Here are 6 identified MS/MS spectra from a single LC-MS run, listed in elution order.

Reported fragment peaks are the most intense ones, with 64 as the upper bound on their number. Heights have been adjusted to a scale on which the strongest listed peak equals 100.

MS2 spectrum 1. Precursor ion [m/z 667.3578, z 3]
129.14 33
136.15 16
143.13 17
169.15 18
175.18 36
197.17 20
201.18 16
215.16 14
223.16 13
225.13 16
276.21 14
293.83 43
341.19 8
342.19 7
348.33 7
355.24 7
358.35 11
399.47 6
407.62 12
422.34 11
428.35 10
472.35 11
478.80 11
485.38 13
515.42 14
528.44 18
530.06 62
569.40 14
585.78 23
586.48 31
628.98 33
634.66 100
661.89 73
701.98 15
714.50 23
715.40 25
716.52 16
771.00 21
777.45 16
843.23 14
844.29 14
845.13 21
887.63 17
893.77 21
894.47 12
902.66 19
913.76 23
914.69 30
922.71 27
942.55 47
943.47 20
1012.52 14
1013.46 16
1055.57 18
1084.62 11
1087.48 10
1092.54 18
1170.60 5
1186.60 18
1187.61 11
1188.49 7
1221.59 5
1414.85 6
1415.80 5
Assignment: VPVFRPMDLMVEASPRR 99%
Mods: none
Chemical formula: C88H146N26O23S2
Calculated monoisotopic mass: 1999.0496 Da
Precursor error: +1.0 ppm
Explained intensity: 45%
Observed mass: 1999.052 Da
Residues the ladder does not order: V1-P2, V3-D8, P15-R16
Fragment matches: 169.15 -> a2, 175.18 -> y1, 197.17 -> b2, 293.83 -> y5 2+, 358.35 -> y6 2+, 428.35 -> y3, 515.42 -> y4, 528.44 -> b9 2+, 530.06 -> y9 2+, 569.40 -> y5-NH3 or y14 3+, 586.48 -> y5, 634.66 -> y16 3+ or b11-H2O 2+, 715.40 -> y6, 902.66 -> y15 2+, 913.76 -> b16 2+, 942.55 -> b8, 943.47 -> b8 13C, 1055.57 -> b9, 1186.60 -> b10, 1187.61 -> b10 13C, 1414.85 -> b12, 1415.80 -> b12 13C

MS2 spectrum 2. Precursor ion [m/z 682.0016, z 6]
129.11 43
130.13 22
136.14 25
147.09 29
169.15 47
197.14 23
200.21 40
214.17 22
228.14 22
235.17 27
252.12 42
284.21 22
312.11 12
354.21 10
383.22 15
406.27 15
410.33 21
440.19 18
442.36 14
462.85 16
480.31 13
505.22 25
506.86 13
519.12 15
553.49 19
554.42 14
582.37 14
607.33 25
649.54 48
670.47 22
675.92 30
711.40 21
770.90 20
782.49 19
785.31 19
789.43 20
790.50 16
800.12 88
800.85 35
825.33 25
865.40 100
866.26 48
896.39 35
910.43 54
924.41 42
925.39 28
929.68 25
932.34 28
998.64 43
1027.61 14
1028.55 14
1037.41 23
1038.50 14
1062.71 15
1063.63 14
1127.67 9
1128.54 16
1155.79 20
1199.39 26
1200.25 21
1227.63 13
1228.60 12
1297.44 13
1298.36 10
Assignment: VNGSSHVENIQGAGGSPVSWEHFFHSLMLYHEHLRK 90%
Mods: none
Chemical formula: C183H268N54O52S
Calculated monoisotopic mass: 4085.9707 Da
Precursor error: -1.2 ppm
Explained intensity: 43%
Observed mass: 4085.966 Da
Residues the ladder does not order: V1-N2, G3-H6, V7-N9, Q11-A13, G15-S16, P17-V18, E21-H22, F23-S26, L27-Y30, H31-E32, H33-R35
Fragment matches: 129.11 -> y1-H2O, 136.14 -> immonium Y, 147.09 -> y1, 197.14 -> b2-NH3, 214.17 -> b2, 410.33 -> y6 2+, 462.85 -> b9 2+, 553.49 -> y4, 582.37 -> b6, 670.47 -> y10 2+, 675.92 -> b14 2+, 782.49 -> y12 2+ or a8, 800.12 -> y18 3+, 865.40 -> y20 3+, 924.41 -> b9, 925.39 -> b9 13C, 929.68 -> y14 2+, 932.34 -> y23 3+, 1037.41 -> b10, 1038.50 -> b10 13C, 1062.71 -> y16 2+, 1155.79 -> y17 2+, 1199.39 -> y18 2+, 1297.44 -> y20 2+

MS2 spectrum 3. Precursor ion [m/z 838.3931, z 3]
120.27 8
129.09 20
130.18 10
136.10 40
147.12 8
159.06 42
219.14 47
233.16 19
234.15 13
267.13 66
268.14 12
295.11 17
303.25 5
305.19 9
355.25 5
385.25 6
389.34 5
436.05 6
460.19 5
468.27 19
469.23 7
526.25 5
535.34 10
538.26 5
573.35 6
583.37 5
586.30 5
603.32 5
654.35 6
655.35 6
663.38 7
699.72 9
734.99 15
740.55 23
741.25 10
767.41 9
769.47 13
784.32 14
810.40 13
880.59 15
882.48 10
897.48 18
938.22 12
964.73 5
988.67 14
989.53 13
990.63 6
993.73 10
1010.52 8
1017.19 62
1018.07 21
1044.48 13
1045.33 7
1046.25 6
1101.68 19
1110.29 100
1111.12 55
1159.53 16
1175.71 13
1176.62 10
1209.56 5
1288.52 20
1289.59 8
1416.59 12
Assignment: YMWGTDTYRESIKDLADYASK 99%
Mods: none
Chemical formula: C112H165N27O37S
Calculated monoisotopic mass: 2512.1580 Da
Precursor error: -0.2 ppm
Explained intensity: 50%
Observed mass: 2512.157 Da
Residues the ladder does not order: T7-I12, A19-S20
Fragment matches: 129.09 -> y1-H2O, 136.10 -> immonium Y, 147.12 -> y1, 159.06 -> immonium W, 267.13 -> a2, 295.11 -> b2, 305.19 -> y3, 468.27 -> y4, 469.23 -> y4 13C, 538.26 -> b4, 583.37 -> y5, 654.35 -> y6, 740.55 -> y19 3+, 767.41 -> y7, 880.59 -> y15 2+, 882.48 -> y8, 938.22 -> y16 2+, 988.67 -> y17 2+, 1010.52 -> y9, 1017.19 -> y18 2+, 1110.29 -> y19 2+, 1175.71 -> y20 2+

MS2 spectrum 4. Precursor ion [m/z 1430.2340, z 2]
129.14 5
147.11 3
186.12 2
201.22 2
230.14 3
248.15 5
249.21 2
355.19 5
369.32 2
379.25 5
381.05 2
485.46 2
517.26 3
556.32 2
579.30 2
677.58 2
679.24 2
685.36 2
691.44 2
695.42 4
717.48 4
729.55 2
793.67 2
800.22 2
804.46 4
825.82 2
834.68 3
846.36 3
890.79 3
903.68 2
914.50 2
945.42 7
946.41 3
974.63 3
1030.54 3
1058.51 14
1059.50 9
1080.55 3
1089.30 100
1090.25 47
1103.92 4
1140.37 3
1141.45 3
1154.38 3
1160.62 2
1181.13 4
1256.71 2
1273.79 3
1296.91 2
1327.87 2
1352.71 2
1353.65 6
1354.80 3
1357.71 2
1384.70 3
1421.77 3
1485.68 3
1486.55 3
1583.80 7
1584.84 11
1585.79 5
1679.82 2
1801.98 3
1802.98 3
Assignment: KGEQMNSAVLPEMENQVAVSSLSAVIK 90%
Mods: none
Chemical formula: C121H207N33O42S2
Calculated monoisotopic mass: 2858.4518 Da
Precursor error: +0.6 ppm
Explained intensity: 21%
Observed mass: 2858.453 Da
Residues the ladder does not order: K1-G2, E3-A8, P11-V17, S21-L22, S23-I26
Fragment matches: 129.14 -> y1-H2O, 147.11 -> y1, 186.12 -> b2, 517.26 -> y5, 556.32 -> b5-H2O, 717.48 -> y7, 804.46 -> y8, 846.36 -> b8, 903.68 -> y9, 945.42 -> b9, 946.41 -> b9 13C, 974.63 -> y10, 1030.54 -> a10, 1058.51 -> b10, 1059.50 -> b10 13C, 1256.71 -> a12, 1801.98 -> y17, 1802.98 -> y17 13C

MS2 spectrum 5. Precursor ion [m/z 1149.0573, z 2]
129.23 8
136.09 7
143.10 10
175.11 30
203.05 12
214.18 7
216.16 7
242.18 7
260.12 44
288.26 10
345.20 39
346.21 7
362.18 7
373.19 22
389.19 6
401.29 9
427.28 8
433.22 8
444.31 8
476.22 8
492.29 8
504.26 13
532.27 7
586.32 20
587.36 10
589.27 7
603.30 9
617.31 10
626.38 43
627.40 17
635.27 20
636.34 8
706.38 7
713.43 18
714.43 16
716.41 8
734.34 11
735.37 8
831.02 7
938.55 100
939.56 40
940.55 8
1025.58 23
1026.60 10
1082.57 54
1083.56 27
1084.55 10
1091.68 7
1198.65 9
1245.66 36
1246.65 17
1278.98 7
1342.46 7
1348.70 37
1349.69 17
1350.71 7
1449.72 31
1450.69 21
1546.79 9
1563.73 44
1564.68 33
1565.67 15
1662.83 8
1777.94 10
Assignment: MAGIFDVNTCYGSPQSPQLIR 90%
Observed mass: 2296.100 Da
Fragment matches: 136.09 -> immonium Y, 175.11 -> y1 or a2, 203.05 -> b2, 242.18 -> b3-H2O, 260.12 -> b3, 288.26 -> y2, 345.20 -> a4, 373.19 -> b4, 401.29 -> y3, 492.29 -> a5, 617.31 -> b6-H2O, 626.38 -> y5, 627.40 -> y5 13C, 635.27 -> b6, 636.34 -> b6 13C, 706.38 -> a7, 713.43 -> y6, 716.41 -> b7-H2O or y13-H2O 2+, 734.34 -> b7, 938.55 -> y8, 939.56 -> y8 13C, 1025.58 -> y9, 1026.60 -> y9 13C, 1082.57 -> y10, 1245.66 -> y11, 1246.65 -> y11 13C, 1342.46 -> b13-NH3, 1348.70 -> y12, 1349.69 -> y12 13C, 1449.72 -> y13, 1450.69 -> y13 13C, 1546.79 -> y14-NH3, 1563.73 -> y14, 1564.68 -> y14 13C, 1662.83 -> y15, 1777.94 -> y16

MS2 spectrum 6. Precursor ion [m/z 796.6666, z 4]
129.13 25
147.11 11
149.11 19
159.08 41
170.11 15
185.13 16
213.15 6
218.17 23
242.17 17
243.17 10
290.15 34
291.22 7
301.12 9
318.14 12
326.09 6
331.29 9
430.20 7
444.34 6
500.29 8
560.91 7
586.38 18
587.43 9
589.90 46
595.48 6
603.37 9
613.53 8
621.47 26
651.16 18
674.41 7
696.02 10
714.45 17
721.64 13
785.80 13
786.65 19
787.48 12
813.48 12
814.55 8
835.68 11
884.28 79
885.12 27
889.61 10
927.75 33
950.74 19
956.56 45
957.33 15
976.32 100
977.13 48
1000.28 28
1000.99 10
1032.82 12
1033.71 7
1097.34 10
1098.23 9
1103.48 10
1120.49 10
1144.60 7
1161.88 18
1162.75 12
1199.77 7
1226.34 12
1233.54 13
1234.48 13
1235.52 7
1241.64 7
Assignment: WMEACLKEELPSPVELEESLRNGVLLAK 90%
Observed mass: 3182.637 Da
Fragment matches: 129.13 -> y1-H2O, 147.11 -> y1, 159.08 -> immonium W, 218.17 -> y2, 290.15 -> a2, 318.14 -> b2, 331.29 -> y3, 430.20 -> b3-NH3, 444.34 -> y4, 500.29 -> b4-H2O, 560.91 -> b9 2+, 589.90 -> y16 3+, 603.37 -> b5-H2O, 651.16 -> y18 3+, 714.45 -> y7, 721.64 -> y13 2+, 785.80 -> y14 2+, 835.68 -> y15 2+, 884.28 -> y16 2+, 889.61 -> y24 3+, 927.75 -> y17 2+, 956.56 -> y26 3+, 976.32 -> y18 2+, 1032.82 -> y19 2+, 1097.34 -> y20 2+, 1103.48 -> b9-NH3, 1120.49 -> b9, 1161.88 -> y21 2+, 1199.77 -> y11, 1233.54 -> b10

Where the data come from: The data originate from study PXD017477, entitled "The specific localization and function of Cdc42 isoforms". The biological material was derived from Homo sapiens. Recorded for this sample: strain: HEK; material: cell lysate; extract: GFP-Trap immunoprecipitation, on-bead trypsin/LysC digest; time: 2 days after transfection. Proteins were proteolysed with trypsin. MS instrument: Orbitrap Fusion | fragmentation: HCD. The fragment scans are low resolution (about ±0.5 m/z).